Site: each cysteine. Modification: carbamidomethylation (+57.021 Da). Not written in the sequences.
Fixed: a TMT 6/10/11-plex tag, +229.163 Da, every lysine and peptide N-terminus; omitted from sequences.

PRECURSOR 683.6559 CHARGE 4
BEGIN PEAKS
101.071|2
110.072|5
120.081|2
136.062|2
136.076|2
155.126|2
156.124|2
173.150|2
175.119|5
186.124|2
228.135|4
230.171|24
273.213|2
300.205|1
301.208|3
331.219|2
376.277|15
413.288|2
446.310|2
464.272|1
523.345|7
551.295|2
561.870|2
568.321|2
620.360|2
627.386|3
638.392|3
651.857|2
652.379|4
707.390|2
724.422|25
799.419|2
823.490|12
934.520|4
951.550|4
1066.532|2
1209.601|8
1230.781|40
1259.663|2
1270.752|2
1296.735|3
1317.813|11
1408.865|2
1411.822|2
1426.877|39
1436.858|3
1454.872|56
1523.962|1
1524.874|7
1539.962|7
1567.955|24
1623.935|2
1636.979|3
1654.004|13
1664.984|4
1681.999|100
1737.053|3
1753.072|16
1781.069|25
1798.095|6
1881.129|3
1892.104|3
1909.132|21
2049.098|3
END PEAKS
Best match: KNKGDSHLNVQVSNFK
How sure: 0.99
Next best: none
Error: -0.3 ppm
Share of listed intensity explained: 83%
Backbone bonds with an ion: 10 of 15
Taxon: Homo sapiens
Neutral mass: 2730.594 Da
Order taken from the database: K1-D5, S13-N14
What each peak is: 376.277 y1+ | 523.345 y2+ | 724.422 y4+ | 823.490 y5+ | 951.550 y6+ | 1230.781 b5+ | 1317.813 b6+ | 1454.872 b7+ | 1567.955 b8+ | 1681.999 b9+ | 1781.069 b10+ | 1909.132 b11+ | 620.360 y3-NH3+ | 707.390 y4-NH3+ | 934.520 y6-NH3+ | 1436.858 b7-H2O+ | 1664.984 b9-NH3+ | 1892.104 b11-NH3+ | 1426.877 a7+ | 1539.962 a8+ | 1654.004 a9+ | 1753.072 a10+ | 1881.129 a11+ | 228.135 internal-LN | 101.071 imm. Q | 110.072 imm. H | 120.081 imm. F | 230.171 whole tag

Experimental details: The origin of the sample is Homo sapiens. Digestion was done with trypsin. Data were collected on Q Exactive HF-X. Fragments with a clear isotope pattern were recalculated as singly charged ions.